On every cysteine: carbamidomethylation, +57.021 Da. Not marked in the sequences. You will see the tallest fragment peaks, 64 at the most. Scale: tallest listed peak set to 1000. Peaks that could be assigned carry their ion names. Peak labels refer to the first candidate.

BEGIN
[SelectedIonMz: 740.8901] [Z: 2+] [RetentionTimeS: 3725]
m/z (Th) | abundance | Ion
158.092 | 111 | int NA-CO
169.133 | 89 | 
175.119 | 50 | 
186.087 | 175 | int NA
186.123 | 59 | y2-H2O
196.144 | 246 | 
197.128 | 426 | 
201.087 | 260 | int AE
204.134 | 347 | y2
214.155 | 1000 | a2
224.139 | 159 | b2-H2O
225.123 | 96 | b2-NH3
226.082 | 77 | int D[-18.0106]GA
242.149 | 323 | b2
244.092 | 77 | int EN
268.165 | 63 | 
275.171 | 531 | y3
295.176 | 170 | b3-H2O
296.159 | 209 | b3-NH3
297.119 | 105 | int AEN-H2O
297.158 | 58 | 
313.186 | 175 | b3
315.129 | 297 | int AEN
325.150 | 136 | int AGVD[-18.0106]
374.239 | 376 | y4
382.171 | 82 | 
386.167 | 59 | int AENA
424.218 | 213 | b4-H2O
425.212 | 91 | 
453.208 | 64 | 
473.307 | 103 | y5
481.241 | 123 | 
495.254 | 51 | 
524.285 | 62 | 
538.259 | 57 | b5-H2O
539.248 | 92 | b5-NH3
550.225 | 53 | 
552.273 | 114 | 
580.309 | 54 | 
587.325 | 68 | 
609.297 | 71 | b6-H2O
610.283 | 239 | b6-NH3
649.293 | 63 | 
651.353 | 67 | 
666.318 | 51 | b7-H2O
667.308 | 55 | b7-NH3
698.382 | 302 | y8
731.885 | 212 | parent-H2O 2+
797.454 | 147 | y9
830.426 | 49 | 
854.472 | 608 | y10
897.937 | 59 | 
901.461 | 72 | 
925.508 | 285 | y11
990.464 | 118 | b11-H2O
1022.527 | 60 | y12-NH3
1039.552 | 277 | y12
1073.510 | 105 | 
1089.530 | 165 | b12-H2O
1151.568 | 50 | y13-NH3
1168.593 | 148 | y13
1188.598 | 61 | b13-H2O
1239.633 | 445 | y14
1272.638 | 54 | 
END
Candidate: QIAENAGVD[-18.0106]GAVVAGK
Confidence in the match: 85%
Precursor error: -1.7 ppm; Explained intensity: 80%; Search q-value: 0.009; From protein: Chaperonin GroEL (groEL, Q5LV15); Measured neutral mass: 1479.766 Da; Order not shown by the fragments: Q1-I2, D9-A11, G15-K16

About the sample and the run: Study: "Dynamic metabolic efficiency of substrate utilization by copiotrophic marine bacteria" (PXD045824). Species in the dataset: Alteromonas macleodii and Ruegeria pomeroyi DSS-3. Recorded for this sample: strain: DSS-3; material: cells; medium: acetate. Digestion enzyme: trypsin. The measurements were made on Orbitrap Fusion.